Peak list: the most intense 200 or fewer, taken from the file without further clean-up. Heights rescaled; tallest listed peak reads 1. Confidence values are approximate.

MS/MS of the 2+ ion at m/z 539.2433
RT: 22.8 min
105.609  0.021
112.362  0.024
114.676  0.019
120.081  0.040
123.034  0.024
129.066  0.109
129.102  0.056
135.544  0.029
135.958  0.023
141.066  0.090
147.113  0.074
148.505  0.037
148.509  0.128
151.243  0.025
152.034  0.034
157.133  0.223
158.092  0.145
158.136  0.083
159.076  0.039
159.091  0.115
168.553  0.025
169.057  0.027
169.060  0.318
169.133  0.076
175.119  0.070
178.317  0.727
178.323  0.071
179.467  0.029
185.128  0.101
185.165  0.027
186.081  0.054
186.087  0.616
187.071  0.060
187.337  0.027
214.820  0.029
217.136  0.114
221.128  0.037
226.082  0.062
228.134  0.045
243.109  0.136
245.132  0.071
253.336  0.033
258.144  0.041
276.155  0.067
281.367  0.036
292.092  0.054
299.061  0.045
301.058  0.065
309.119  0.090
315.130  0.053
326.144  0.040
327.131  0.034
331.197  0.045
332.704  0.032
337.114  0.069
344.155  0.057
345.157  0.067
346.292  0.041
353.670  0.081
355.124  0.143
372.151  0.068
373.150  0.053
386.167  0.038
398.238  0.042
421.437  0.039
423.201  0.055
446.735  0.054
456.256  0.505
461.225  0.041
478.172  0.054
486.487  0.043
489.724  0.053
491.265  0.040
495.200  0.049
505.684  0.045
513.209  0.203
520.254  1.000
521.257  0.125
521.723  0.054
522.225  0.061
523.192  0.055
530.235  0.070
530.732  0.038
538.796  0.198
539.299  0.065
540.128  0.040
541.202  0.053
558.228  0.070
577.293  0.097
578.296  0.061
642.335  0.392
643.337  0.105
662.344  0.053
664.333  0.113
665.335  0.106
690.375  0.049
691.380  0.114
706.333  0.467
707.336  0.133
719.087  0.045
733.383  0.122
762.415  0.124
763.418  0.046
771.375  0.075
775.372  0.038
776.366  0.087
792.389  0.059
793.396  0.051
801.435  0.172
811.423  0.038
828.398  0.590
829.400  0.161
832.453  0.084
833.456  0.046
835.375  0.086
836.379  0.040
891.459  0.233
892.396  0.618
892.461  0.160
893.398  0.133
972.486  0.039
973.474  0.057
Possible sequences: {"GQGEWPTM[Oxidation]R": "confident, 99%"}
Modified residues: oxidation on M8
Precursor error: +1.0 ppm
Bonds covered: 6 of 8
Neutral mass: 1076.472 Da
Annotation: y1 (175.119); y3 (423.201); y4 (520.254); y5 (706.333); y5++ (353.670); y6 (835.375); y7 (892.396); b2 (186.087); b3 (243.109); b4 (372.151); b5 (558.228); y4-CH4SO (456.256); y5-CH4SO (642.335); y5-NH3++ (345.157); y6-CH4SO (771.375); y7-CH4SO (828.398); b2-NH3 (169.060); b3-NH3 (226.082); b4-NH3 (355.124); b5-NH3 (541.202); a2 (158.092); a4 (344.155); precursor-H2O++ (530.235); QGE internal (315.130); GEW internal (373.150); imm W (159.091); y4 isotope (521.257); precursor-H2O++ isotope (530.732); y5-CH4SO isotope (643.337); y5 isotope (707.336); y7-CH4SO isotope (829.400); y6 isotope (836.379); y7 isotope (893.398)

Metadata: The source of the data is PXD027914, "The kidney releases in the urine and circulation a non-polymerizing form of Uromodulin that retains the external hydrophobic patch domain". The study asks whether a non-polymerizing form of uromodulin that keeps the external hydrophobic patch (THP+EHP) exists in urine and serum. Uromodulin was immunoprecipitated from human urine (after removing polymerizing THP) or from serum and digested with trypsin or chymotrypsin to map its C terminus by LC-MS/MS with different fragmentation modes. Recorded for this sample: organism: Homo sapiens; method: Orbitrap Fusion Lumos, trypsin digest, EThcD. Digestion: trypsin. The fragmentation method was HCD.